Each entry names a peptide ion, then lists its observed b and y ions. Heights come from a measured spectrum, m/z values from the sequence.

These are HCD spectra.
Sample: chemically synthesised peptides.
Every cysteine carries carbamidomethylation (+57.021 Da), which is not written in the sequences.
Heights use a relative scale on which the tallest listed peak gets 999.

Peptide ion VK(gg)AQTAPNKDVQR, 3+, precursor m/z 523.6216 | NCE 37
175.119 120 y1
303.178 60 y2
342.214 40 b2
380.209 30 y6 2+
402.246 300 y3
413.251 40 b3
428.735 310 y7 2+
464.254 70 y8 2+
514.778 80 y9 2+
517.273 310 y4
541.309 60 b4
578.807 50 y10 2+
614.326 390 y11 2+
642.357 70 b5
645.368 180 y5
713.394 40 b6
735.395 90 y12 2+
759.411 240 y6
856.464 999 y7
927.501 190 y8
1028.548 240 y9
1156.607 40 y10
1227.644 30 y11

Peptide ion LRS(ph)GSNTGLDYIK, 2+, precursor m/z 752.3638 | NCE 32
147.113 749 y1
260.197 350 y2
270.192 140 b2
423.260 519 y3
427.182 50 b8 2+
437.191 100 b3
538.287 160 y4
541.237 380 b10 2+
622.769 100 b11 2+
695.287 70 b6
695.822 80 y12 2+
708.393 80 y6
853.356 110 b8
966.440 180 b9
1067.537 210 y10
1081.467 999 b10
1244.531 490 b11
1357.615 220 b12

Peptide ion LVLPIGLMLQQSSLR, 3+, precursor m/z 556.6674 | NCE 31
175.119 280 y1
213.160 799 b2
288.203 70 y2
295.666 40 y5 2+
326.244 150 b3
359.696 30 y6 2+
375.235 200 y3
416.238 100 y7 2+
423.297 40 b4
462.267 629 y4
481.758 30 y8 2+
590.326 999 y5
593.402 300 b6
671.879 490 y12 2+
706.486 360 b7
718.384 859 y6
728.421 230 y13 2+
831.468 420 y7
837.527 230 b8
950.611 40 b9
962.509 210 y8
1132.614 260 y10
1245.698 30 y11

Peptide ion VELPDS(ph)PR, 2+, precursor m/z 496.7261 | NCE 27
175.119 30 y1
229.118 999 b2
272.172 250 y2
326.129 250 y5 2+
342.202 120 b3
382.671 230 y6 2+
439.170 60 y3
554.197 40 y4
554.282 100 b5
651.250 879 y5
764.334 390 y6
893.376 30 y7

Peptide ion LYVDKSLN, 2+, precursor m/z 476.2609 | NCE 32
133.061 200 y1
246.145 20 y2
277.155 350 b2
333.177 30 y3
461.272 190 y4
576.299 509 y5
675.367 999 y6
706.377 160 b6
838.430 290 y7

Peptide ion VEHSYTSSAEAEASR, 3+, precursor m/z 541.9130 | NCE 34
175.119 310 y1
229.118 10 b2
262.151 150 y2
267.138 10 y5 2+
333.188 490 y3
359.164 40 b6 2+
366.177 140 b3
367.177 20 y7 2+
446.196 20 b8 2+
453.209 110 b4
454.209 20 y9 2+
462.231 589 y4
533.268 999 y5
616.273 90 b5
662.310 589 y6
698.310 10 y13 2+
717.320 120 b6
733.348 190 y7
804.352 50 b7
820.380 90 y8
891.384 60 b8
907.412 40 y9
962.421 50 b9
1091.464 40 b10

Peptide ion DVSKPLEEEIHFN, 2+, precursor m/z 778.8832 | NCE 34
133.061 60 y1
215.103 529 b2
280.129 150 y2
302.135 180 b3
417.188 999 y3
430.230 50 b4
449.729 10 b8 2+
514.251 40 b9 2+
527.282 60 b5
530.272 180 y4
564.272 160 y9 2+
628.320 90 y10 2+
639.322 210 b11 2+
640.366 20 b6
659.315 80 y5
671.836 50 y11 2+
712.856 80 b12 2+
721.370 30 y12 2+
769.409 30 b7
788.357 70 y6
898.452 60 b8
917.400 70 y7
1027.494 120 b9
1030.484 50 y8
1127.537 559 y9
1140.578 160 b10
1255.632 20 y10
1277.637 10 b11
1342.664 10 y11

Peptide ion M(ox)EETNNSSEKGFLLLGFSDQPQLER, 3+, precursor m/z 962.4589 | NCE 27
175.119 110 y1
277.085 150 b2
304.162 60 y2
406.128 120 b3
417.246 50 y3
507.176 30 b4
560.275 30 y9 2+
612.246 60 b11 2+
621.218 30 b5
642.357 500 y5
645.328 80 y11 2+
685.780 60 b12 2+
735.261 50 b6
742.322 180 b13 2+
770.416 260 y6
798.864 160 b14 2+
822.293 60 b7
855.406 70 b15 2+
883.917 40 b16 2+
885.442 250 y7
957.451 40 b17 2+
972.474 380 y8
1032.542 30 y18 2+
1038.368 40 b9
1119.543 330 y9
1133.079 50 y20 2+
1176.564 999 y10
1190.101 30 y21 2+
1240.624 90 y22 2+
1289.648 320 y11
1305.146 70 y23 2+
1370.553 30 b12
1402.733 140 y12
1483.637 50 b13
1515.817 40 y13
1596.721 50 b14
1719.906 30 y15

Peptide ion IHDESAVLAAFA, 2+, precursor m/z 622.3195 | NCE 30
237.123 909 y2
251.150 60 b2
308.160 70 y3
366.177 30 b3
376.682 180 b7 2+
379.198 30 y4
433.224 889 b8 2+
468.743 689 b9 2+
492.282 10 y5
495.220 60 b4
504.261 70 b10 2+
582.252 40 b5
653.289 250 b6
752.357 999 b7
865.441 549 b8
936.479 519 b9
1007.516 659 b10